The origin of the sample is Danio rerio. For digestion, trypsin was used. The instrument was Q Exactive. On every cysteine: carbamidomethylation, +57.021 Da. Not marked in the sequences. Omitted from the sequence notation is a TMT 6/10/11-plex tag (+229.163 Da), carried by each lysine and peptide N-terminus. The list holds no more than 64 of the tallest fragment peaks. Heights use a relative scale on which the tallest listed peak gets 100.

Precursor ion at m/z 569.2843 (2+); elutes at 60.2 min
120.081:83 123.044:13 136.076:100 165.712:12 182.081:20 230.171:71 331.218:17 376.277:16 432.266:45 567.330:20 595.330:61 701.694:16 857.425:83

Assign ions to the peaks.
136.076 (imm Y), 857.425 (b5), 120.081 (imm F), 230.171 (tag ion), 595.330 (b3), 432.266 (b2), 567.330 (a3), 182.081 (y1), 331.218 (b1)

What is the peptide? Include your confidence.
TTYFDVY, secure

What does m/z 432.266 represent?
The ion b2 gives the peak at m/z 432.266; it corresponds to the first 2 residues (TT), charge 1+.

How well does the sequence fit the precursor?
m/z (calc) = 569.2869; error = -4.6 ppm.

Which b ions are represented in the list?
b1, b2, b3 and b5.